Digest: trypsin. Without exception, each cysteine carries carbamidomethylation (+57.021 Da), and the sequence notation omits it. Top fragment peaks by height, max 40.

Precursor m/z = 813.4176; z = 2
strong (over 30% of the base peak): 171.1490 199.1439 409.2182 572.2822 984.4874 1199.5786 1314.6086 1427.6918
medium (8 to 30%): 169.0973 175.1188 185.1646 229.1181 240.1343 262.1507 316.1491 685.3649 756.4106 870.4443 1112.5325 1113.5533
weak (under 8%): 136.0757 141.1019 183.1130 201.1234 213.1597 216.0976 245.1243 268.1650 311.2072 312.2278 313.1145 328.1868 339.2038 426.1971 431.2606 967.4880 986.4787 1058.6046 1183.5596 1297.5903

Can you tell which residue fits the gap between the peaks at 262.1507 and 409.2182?
The gap amounts to 147.0675; the matching residue is phenylalanine (F) at residue mass 147.0684.

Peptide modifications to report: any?
Negative.

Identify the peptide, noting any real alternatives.
VVLDSQNNALYFSR (firm, 99%)

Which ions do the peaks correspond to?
[(136.0757, "imm(Y)"), (171.1490, "a2"), (175.1188, "y1"), (185.1646, "VL-CO internal"), (199.1439, "b2"), (201.1234, "LD-CO internal"), (213.1597, "VL internal"), (216.0976, "SQ internal"), (229.1181, "LD internal"), (245.1243, "y2-NH3"), (262.1507, "y2"), (312.2278, "b3"), (316.1491, "LDS internal"), (328.1868, "VLD internal"), (409.2182, "y3"), (572.2822, "y4"), (685.3649, "y5"), (756.4106, "y6"), (984.4874, "y8"), (1199.5786, "y10"), (1297.5903, "y11-NH3"), (1314.6086, "y11"), (1427.6918, "y12")]

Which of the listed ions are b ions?
b2 and b3.

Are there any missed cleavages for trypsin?
Zero missed sites.

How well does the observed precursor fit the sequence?
The theoretical m/z is 813.4177, which gives an error of -0.2 ppm.